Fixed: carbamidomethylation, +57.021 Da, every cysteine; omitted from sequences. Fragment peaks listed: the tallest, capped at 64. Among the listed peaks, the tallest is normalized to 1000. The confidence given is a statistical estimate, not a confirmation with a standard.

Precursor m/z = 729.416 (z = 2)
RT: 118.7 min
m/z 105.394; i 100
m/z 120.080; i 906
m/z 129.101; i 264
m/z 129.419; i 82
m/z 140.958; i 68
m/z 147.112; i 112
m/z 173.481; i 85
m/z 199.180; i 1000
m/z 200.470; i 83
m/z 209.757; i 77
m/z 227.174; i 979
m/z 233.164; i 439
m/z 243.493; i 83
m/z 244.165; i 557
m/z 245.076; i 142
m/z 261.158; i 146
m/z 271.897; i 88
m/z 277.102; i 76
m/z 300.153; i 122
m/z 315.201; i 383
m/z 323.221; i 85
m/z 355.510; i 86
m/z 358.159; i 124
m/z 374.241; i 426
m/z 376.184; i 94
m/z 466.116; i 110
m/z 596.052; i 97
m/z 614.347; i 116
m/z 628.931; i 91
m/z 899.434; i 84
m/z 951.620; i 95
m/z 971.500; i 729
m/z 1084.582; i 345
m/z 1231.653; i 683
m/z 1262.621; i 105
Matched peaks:
y1 +K: 147.112
y2 +P: 244.165
y3 +A: 315.201
y6 +DAI: 614.347
y9 +DEL: 971.500
y10 +I: 1084.582
y11 +F: 1231.653
b2 +IL: 227.174
b3 +F: 374.241
y1-H2O: 129.101
a2: 199.180
internal LF-CO: 233.164
internal DE: 245.076
internal LF: 261.158
internal LDA: 300.153
internal IDE: 358.159
internal FID: 376.184
imm F: 120.080
Candidate: ILFIDELDAIAPK - medium, 75%; else IIFIDELDAIAPK - very low, 25%
Neutral mass: 1456.817 Da

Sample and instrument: Enzyme: trypsin. For these measurements the instrument was Q Exactive and fragmentation was done by HCD.